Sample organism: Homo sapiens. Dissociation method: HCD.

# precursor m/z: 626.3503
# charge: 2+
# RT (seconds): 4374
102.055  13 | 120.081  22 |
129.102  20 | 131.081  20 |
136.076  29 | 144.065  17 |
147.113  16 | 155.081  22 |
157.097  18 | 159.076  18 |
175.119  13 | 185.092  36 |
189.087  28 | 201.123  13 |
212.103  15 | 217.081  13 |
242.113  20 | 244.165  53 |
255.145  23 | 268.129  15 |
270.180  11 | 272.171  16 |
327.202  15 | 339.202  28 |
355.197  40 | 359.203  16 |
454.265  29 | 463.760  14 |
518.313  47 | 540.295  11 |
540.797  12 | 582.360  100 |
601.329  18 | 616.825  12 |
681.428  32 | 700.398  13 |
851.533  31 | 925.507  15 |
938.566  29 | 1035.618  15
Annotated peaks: 147.113 [y1], 244.165 [y2], 582.360 [y5], 681.428 [y6], 851.533 [y8], 938.566 [y9], 1035.618 [y10], 518.313 [y10^2], 217.081 [b2], 129.102 [y1-H2O], 355.197 [y3-NH3], 189.087 [a2], 157.097 [internal-PS-CO], 185.092 [internal-PS], 242.113 [internal-PSG], 270.180 [internal-GLV], 339.202 [internal-PLQ], 454.265 [internal-PSGLV]
Top candidate: DTPSGLVPLQPK (0.99)
Modified residues: none
Chemical formula: C56H94N14O18
Precursor mass error: -0.8 ppm
Backbone bonds with an ion: 7 of 11
Source protein: SWI/SNF complex subunit SMARCC2 (SMARCC2, Q8TAQ2)
Species: Homo sapiens
Precursor neutral mass: 1250.686 Da